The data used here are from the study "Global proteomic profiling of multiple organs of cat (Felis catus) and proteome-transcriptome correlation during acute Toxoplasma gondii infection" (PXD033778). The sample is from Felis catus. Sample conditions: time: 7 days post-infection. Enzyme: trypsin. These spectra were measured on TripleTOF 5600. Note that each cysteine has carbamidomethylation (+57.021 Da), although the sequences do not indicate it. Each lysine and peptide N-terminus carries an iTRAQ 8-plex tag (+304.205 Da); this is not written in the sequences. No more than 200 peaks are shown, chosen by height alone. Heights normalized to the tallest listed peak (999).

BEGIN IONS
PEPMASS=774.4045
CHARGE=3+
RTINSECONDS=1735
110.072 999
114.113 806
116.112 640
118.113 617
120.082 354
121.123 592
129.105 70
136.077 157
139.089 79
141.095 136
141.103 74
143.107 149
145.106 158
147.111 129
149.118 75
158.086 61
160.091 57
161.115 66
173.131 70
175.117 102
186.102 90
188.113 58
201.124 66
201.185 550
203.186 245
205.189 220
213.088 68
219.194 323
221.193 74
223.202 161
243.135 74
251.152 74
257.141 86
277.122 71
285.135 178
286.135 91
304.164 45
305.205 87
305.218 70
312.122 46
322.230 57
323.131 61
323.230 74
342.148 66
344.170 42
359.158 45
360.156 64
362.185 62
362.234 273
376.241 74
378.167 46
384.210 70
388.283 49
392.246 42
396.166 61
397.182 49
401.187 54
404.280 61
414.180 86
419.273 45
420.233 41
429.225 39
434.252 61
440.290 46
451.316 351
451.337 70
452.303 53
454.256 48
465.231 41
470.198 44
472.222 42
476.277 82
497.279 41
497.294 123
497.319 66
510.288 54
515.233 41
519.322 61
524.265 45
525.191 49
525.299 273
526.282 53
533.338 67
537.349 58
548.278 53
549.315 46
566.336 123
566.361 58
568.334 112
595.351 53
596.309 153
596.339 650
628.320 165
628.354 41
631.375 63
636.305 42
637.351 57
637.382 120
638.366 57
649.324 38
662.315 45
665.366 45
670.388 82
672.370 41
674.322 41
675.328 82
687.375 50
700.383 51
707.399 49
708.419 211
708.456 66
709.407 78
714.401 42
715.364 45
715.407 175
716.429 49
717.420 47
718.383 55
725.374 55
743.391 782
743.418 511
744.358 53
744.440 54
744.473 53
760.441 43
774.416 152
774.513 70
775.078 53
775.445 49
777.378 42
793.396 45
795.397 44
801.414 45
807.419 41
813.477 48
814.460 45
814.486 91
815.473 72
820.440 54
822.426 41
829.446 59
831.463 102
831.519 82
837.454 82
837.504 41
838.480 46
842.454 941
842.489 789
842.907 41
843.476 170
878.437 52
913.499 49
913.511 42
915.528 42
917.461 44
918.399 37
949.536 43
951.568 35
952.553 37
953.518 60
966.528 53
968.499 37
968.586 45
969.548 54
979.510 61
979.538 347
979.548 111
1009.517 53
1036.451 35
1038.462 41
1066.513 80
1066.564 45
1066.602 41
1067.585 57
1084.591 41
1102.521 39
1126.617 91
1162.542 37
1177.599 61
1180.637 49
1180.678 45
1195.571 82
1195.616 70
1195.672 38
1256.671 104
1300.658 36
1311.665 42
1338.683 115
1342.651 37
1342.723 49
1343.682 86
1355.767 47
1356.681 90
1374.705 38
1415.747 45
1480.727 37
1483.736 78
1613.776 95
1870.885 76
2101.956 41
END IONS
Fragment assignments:
451.316	y1
566.336	y2
637.382	y3
708.419	y4
837.454	y5
1066.564	y7
1195.616	y8
1342.651	y9
362.234	b1
525.299	b2
596.339	b3
743.391	b4
842.454	b5
979.538	b6
1126.617	b7
628.320	b8++
1356.681	b9
1613.776	b11
842.907	b12++
878.437	b13++
1870.885	b14
549.315	y2-NH3
820.440	y5-NH3
1177.599	y8-H2O
1338.683	b9-H2O
497.294	a2
568.334	a3
715.407	a4
359.158	int(ETQ)
360.156	int(FET-H2O)
378.167	int(FET)
396.166	int(HFE-H2O)
414.180	int(HFE)
110.072	immonium H
136.077	immonium Y
114.113	reporter
116.112	reporter
118.113	reporter
Peptide call: GYAFVHFETQEAADK
Estimated confidence: 99%
Formula: C92[13C]14H157N25[15N]2O31
Share of listed intensity explained: 41%
Backbone bonds with an ion: 14 of 14
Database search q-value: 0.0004
Stretches of unproven order: none